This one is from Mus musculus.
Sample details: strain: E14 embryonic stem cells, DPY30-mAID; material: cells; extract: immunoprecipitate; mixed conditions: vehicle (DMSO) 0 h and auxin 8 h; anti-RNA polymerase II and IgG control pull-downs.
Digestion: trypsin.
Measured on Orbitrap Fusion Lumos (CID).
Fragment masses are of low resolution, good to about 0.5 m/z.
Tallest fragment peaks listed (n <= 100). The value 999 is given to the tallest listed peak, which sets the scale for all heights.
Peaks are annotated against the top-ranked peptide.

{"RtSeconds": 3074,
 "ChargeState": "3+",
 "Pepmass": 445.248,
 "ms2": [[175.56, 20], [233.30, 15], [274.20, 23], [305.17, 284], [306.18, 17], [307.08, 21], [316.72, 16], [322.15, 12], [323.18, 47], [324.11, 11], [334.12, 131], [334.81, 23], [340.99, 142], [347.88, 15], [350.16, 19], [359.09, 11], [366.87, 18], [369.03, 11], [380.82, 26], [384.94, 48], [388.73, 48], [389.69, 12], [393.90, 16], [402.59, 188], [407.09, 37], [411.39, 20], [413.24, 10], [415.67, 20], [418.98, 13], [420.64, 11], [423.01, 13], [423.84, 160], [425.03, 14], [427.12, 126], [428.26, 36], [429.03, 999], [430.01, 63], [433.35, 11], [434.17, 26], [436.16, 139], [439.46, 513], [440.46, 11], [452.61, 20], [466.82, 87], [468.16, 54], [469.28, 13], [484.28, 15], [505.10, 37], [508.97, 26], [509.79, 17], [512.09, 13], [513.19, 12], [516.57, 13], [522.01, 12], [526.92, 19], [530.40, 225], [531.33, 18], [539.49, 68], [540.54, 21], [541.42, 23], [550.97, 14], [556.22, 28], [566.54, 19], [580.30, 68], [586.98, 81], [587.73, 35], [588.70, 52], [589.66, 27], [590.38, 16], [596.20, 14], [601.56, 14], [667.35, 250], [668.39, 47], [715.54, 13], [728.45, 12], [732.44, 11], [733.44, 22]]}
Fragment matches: precursor-H2O+++ (439.46); y5+ or b3+ (667.35); y4+ (530.40); b4++ or y3+ (402.59); y5++ or b3++ (334.12); b5++ (466.82); b2+ (539.49); b7++ (580.30); y2+ (274.20); b2+ isotope (540.54); y4+ isotope (531.33)
Putative peptide: [+304.2071]-YAQHQQVR
Confidence: high, 99%
Lower-ranked matches: none close
Mods: a TMTpro tag on the N-terminus
Molecular formula: C52[13C]7H93N17[15N]2O16
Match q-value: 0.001
Neutral mass: 1332.722 Da
Termini: one end was not made by the enzyme